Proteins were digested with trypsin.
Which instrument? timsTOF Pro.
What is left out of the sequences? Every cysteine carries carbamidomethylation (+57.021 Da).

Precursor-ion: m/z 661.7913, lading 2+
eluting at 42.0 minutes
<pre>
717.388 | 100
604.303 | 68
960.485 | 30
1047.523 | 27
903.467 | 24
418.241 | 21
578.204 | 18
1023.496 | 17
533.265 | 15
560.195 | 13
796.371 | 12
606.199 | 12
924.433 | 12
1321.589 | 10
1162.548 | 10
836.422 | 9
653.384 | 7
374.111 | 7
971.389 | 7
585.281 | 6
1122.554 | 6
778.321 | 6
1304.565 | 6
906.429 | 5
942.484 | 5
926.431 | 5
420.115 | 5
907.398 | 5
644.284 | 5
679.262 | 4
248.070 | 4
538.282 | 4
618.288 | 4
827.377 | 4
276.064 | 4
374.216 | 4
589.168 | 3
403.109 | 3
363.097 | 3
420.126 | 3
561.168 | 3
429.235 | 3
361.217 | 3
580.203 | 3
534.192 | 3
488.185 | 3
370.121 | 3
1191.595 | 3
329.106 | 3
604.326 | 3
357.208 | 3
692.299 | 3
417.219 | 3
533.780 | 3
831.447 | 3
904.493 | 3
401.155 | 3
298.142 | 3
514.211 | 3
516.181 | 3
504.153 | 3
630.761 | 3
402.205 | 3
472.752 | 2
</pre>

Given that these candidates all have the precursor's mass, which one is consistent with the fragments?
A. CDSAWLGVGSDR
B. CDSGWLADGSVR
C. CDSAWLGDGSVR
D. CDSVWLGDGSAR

Candidate B.

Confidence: secure
Fragment annotation: a2 (248.07) | b2 (276.06) | y3 (361.22) | b3 (363.10) | y4 (418.24) | b4 (420.12) | y5 (533.27) | a5 (578.20) | y6 (604.30) | b5 (606.20) | y7 (717.39) | y8 (903.47) | y9-18 (942.48) | y9 (960.49) | y10 (1047.52) | y11 (1162.55)
Probable second peptide in the scan: ISVVQEEYEVK (2+), giving y4 (538.28) | y6 (796.37) | y7 (924.43) | y8 (1023.50)